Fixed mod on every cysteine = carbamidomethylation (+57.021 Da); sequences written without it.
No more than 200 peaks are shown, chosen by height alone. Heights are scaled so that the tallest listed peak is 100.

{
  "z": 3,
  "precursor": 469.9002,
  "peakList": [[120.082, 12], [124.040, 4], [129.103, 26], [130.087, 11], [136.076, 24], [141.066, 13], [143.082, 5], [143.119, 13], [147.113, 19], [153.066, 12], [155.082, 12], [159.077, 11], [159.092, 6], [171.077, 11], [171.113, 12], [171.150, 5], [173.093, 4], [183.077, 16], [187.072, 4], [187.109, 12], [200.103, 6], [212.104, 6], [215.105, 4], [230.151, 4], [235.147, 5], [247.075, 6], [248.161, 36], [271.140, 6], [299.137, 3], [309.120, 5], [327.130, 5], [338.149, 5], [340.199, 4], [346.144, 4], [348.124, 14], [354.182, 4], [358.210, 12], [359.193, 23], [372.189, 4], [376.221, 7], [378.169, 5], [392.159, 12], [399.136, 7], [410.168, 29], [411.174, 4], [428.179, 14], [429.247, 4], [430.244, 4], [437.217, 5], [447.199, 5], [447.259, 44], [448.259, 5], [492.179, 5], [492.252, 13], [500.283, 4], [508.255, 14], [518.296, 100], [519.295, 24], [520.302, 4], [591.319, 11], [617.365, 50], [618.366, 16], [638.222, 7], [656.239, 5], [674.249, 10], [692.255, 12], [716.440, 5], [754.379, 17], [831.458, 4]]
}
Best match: EAGSTMDVVAAQTK
How sure: high
Mods: none
Elemental formula: C57H98N16O23S
Calculated monoisotopic mass: 1406.6711 Da
Mass error: +5.4 ppm
Precursor neutral mass: 1406.679 Da
Fragment annotation: 129.103 -> y1-H2O | 130.087 -> y1-NH3 | 143.082 -> internal-AA | 143.119 -> internal-VA-CO | 147.113 -> y1 | 171.113 -> internal-VA | 173.093 -> a2 | 183.077 -> b2-H2O | 187.109 -> internal-DV-CO | 200.103 -> internal-AQ | 215.105 -> internal-DV | 230.151 -> y2-H2O | 247.075 -> internal-MD | 248.161 -> y2 | 271.140 -> internal-AAQ | 327.130 -> b4-H2O | 346.144 -> internal-MDV | 348.124 -> internal-TMD | 358.210 -> y3-H2O | 359.193 -> y3-NH3 | 372.189 -> internal-AAQT | 376.221 -> y3 | 428.179 -> b5-H2O | 429.247 -> y4-H2O | 447.259 -> y4 | 448.259 -> y4 M+1 | 500.283 -> y5-H2O | 518.296 -> y5 | 519.295 -> y5 M+1 | 520.302 -> y5 M+2 | 617.365 -> y6 | 618.366 -> y6 M+1 | 674.249 -> b7-H2O | 692.255 -> b7 | 716.440 -> y7 | 831.458 -> y8

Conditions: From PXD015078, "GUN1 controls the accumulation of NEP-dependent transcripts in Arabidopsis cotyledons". Species of origin: Arabidopsis thaliana. Sample details: strain: Col-0; genotype: wild type; material: seedlings (cotyledons); treatment: lincomycin; time: 6 days after sowing; extract: soluble protein fraction. Digest: trypsin. Note that the instrument was Q Exactive.